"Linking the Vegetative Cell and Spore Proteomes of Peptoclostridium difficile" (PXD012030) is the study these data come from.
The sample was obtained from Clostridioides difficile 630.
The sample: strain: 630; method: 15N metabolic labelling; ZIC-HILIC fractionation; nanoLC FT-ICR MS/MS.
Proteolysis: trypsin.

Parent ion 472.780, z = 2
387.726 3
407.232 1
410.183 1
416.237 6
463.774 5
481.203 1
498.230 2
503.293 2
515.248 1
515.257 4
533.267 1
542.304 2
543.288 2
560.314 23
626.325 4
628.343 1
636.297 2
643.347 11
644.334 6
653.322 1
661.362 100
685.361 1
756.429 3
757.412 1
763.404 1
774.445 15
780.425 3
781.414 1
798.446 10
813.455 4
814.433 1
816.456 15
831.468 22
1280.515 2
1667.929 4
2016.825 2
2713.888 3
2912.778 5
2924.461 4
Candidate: LGITGNNKK, probability 0.99
Formula: C40H73N13O13
Calculated monoisotopic mass: 943.5451 Da
Share of listed intensity explained: 79%
Bonds covered: 6 of 8
Protein match: Lipoprotein (CD630_14860, Q18C05)
Protein positions: 191-199
Order not shown by the fragments: N6-K8
Peak annotations: 661.362 -> y6; 560.314 -> y5; 831.468 -> y8; 774.445 -> y7; 643.347 -> y6-H2O; 798.446 -> b8; 644.334 -> y6-NH3; 416.237 -> y8(2+); 463.774 -> p-H2O(2+); 813.455 -> y8-H2O; 756.429 -> y7-H2O; 387.726 -> y7(2+); 543.288 -> y5-NH3; 503.293 -> y4; 781.414 -> b8-NH3; 653.322 -> b7-NH3; 814.433 -> y8-NH3; 757.412 -> y7-NH3; 407.232 -> y8-H2O(2+)